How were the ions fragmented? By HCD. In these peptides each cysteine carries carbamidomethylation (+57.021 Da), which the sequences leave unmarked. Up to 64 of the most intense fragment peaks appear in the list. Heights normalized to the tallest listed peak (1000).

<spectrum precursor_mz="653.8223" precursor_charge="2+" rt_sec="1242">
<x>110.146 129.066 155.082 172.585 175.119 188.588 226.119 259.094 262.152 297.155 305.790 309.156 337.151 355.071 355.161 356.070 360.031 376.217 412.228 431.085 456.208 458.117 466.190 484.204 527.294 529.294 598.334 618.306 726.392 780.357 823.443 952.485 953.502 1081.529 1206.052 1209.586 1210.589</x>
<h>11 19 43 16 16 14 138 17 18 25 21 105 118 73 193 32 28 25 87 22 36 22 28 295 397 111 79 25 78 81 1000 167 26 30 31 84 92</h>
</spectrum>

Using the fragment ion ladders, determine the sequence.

Given a precursor m/z of 653.8223 and a charge of 2+, the neutral mass equals 1305.630 Da.

Here is the y series, read from the C-terminus and starting from water plus a proton (19.018):
y1 175.119: +156.101 = R
y2 262.152: +87.033 = S
y? 527.294: +265.142 = a gap, perhaps H + K
y? 598.334: +71.040 = A
y? 726.392: +128.058 = Q
y? 823.443: +97.051 = P
y? 952.485: +129.042 = E
y? 1081.529: +129.044 = E
y? 1209.586: +128.057 = a gap, perhaps Q, or A + G
From the final y ion to the whole peptide (MH+): 97.05 = P

b series, N-terminal end first, starting from the mass of a proton (1.007):
b2 155.082: +154.075 = a gap, perhaps G + P
b3 226.119: +71.037 = A
b4 355.161: +129.042 = E
b5 484.204: +129.043 = E
b? 780.357: +296.153 = residues left unassigned

Between the cleavages of b 155.082 and y 1209.586, by the precursor mass: 57.02 = G

Reading, N- to C-terminus: PGAEEPQA[265.142 Da]SR (unresolved stretches are given as masses).

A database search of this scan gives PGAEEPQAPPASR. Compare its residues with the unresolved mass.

- PPA: calculated 265.143, observed 265.142
Peptide mass: 1305.631 Da (calculated).

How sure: 0.99
Peak identities: 823.443 -> y8, 527.294 -> y5, 484.204 -> b5, 355.161 -> b4, 952.485 -> y9, 226.119 -> b3, 337.151 -> b4-H2O, 1210.589 -> y12 isotope, 412.228 -> y8 2+, 1209.586 -> y12, 780.357 -> b8, 598.334 -> y6, 726.392 -> y7, 155.082 -> b2, 456.208 -> a5, 1081.529 -> y10, 466.190 -> b5-H2O, 297.155 -> int. PQA, 129.066 -> int. GA, 262.152 -> y2, 259.094 -> int. EE, 175.119 -> y1